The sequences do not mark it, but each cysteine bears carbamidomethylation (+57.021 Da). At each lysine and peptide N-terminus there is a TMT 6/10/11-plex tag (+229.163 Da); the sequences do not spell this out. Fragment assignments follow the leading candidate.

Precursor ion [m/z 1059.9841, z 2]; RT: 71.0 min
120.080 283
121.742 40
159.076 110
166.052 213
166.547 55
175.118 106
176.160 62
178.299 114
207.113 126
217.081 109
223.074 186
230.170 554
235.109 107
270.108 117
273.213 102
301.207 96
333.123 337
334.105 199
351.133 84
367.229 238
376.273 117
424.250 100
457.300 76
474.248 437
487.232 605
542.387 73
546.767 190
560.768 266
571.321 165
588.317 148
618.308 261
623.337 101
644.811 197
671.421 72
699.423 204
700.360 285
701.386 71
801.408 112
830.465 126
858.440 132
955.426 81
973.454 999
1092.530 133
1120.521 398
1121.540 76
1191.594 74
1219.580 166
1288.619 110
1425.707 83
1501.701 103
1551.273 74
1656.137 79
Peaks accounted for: 973.454 b7; 230.170 tag ion; 1120.521 b8; 333.123 y3-H2O; 700.360 b4; 120.080 F immonium; 560.768 b8++; 367.229 b1; 166.052 y1; 334.105 y3-NH3; 644.811 b10-H2O++; 223.074 y2; 1219.580 b9; 571.321 b3; 1092.530 a8; 858.440 b6; 207.113 SF-CO internal; 801.408 b5; 159.076 y2-CH4SO; 1288.619 b10-H2O; 217.081 SE internal; 235.109 SF internal; 424.250 b2; 351.133 y3; 1191.594 a9
Call: HGFETGDFVSFSEVQGM(ox) (0.99)
Mods: oxidation on M17
Elemental formula: C91[13C]4H136N21[15N]O31S
Monoisotopic mass: 2117.9567 Da
Error: -1.4 ppm
Cleavages seen: 12 of 16
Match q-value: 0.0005
Protein's organism: Mus musculus
Termini: one end was not made by the enzyme

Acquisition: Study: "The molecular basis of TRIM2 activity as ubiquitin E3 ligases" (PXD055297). The study covers Homo sapiens and Mus musculus. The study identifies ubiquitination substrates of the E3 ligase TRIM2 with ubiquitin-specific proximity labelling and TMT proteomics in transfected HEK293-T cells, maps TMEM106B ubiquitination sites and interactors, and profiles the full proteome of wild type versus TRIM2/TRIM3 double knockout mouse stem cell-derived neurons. Sample details: method: TMT isobaric labelling, high pH reversed-phase fractionation, nanoLC-MS/MS DDA; fraction: fraction 10. The protein sample was treated with trypsin for digestion. MS/MS fragmentation: HCD.